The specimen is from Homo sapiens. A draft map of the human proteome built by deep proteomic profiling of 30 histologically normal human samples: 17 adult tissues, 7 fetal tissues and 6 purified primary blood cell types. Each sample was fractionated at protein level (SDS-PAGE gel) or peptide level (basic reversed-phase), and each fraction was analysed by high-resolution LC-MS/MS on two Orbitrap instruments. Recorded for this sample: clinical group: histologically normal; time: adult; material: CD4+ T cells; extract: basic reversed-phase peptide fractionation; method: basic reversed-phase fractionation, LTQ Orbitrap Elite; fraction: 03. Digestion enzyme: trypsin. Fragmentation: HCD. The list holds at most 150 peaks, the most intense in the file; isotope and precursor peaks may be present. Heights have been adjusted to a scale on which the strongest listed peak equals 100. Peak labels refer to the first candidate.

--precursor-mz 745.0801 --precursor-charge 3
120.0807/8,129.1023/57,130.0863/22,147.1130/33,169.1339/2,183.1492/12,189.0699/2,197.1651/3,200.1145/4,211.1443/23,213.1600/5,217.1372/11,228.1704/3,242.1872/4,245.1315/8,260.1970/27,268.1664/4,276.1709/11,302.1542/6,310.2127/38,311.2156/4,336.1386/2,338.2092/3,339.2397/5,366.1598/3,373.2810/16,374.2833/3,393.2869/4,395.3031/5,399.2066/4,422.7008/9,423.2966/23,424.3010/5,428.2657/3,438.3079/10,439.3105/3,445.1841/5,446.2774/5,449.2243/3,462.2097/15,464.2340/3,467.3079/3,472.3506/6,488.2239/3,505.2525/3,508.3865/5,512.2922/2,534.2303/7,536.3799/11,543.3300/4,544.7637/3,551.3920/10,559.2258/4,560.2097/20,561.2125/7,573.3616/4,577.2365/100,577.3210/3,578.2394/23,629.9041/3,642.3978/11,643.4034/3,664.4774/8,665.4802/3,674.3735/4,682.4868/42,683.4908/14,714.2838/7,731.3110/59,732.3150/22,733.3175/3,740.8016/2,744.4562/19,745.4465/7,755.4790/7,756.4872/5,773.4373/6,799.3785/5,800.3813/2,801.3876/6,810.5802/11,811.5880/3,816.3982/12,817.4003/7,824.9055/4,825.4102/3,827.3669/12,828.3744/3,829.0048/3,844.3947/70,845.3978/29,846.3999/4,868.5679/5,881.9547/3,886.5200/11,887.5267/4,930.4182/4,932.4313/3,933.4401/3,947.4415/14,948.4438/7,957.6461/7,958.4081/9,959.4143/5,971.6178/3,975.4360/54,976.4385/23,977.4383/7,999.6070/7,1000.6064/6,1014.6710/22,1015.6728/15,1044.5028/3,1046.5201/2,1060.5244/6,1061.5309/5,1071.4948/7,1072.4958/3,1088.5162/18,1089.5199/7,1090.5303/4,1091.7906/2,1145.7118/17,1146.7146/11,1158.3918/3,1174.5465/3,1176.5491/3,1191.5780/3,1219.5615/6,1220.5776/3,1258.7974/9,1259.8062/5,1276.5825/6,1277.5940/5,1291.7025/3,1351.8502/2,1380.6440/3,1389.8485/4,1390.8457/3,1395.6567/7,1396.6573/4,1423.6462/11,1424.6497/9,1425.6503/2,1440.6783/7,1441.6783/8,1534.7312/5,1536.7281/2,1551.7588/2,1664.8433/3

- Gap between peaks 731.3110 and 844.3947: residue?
  Observed difference: 113.0837. Matching residue: leucine or isoleucine (L/I). Residue mass: 113.0841.

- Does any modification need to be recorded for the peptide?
  Yes. Modification list: carbamylation on the N-terminus.

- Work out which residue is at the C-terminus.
  Lysine, i.e. K.

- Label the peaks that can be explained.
  147.11 y1, 260.20 y2, 373.28 y3, 472.35 y4, 682.49 y6, 810.58 y7, 957.65 y8, 1014.67 y9, 1145.71 y10, 573.36 y10(2+), 1258.80 y11, 629.90 y11(2+), 1389.85 y12, 829.00 y15(2+), 886.52 y16(2+), 200.11 b1, 462.21 b3, 577.24 b4, 731.31 b6, 366.16 b6(2+), 844.39 b7, 422.70 b7(2+), 975.44 b8, 488.22 b8(2+), 1088.52 b9, 544.76 b9(2+), 1219.56 b10, 1276.58 b11, 1423.65 b12, 1551.76 b13, 824.91 b14(2+), 129.10 y1-H2O, 130.09 y1-NH3, 242.19 y2-H2O, 445.18 b3-NH3, 559.23 b4-H2O, 560.21 b4-NH3, 714.28 b6-NH3, 827.37 b7-NH3, 958.41 b8-NH3, 1071.49 b9-NH3, 1534.73 b13-NH3, 816.40 a7, 947.44 a8, 1060.52 a9, 1395.66 a12, 183.15 int PL-CO, 189.07 int MG, 211.14 int PL, 213.16 int LV, 217.14 int LM-CO, 245.13 int LM, 268.17 int PGL, 276.17 int FK, 302.15 int GLM, 310.21 int PLV, 336.14 int MGF, 339.24 int KPL, 399.21 int PGLM, 423.30 int PLVL, 438.31 int KPLV, 449.22 int LMGF, 464.23 int MGFK, 512.29 int PGLML, 536.38 int PLVLL, 120.08 immonium F, 311.22 int PLV M+1, 374.28 y3 M+1, 424.30 int PLVL M+1, 439.31 int KPLV M+1, 561.21 b4-NH3 M+1, 578.24 b4 M+1, 683.49 y6 M+1, 732.32 b6 M+1, 733.32 b6 M+2, 811.59 y7 M+1, 817.40 a7 M+1, 825.41 b14(2+) M+1, 828.37 b7-NH3 M+1, 845.40 b7 M+1, 846.40 b7 M+2, 948.44 a8 M+1, 959.41 b8-NH3 M+1, 976.44 b8 M+1, 977.44 b8 M+2, 1015.67 y9 M+1, 1061.53 a9 M+1, 1072.50 b9-NH3 M+1, 1089.52 b9 M+1, 1090.53 b9 M+2, 1146.71 y10 M+1, 1259.81 y11 M+1, 1277.59 b11 M+1, 1390.85 y12 M+1, 1396.66 a12 M+1, 1424.65 b12 M+1, 1425.65 b12 M+2

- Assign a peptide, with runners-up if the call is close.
  (carb)-RFDDPGLMLMGFKPLVLLK
Confidence: very strong, 99%
Close rivals: nothing close

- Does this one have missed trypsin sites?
  After R1; 1 in total.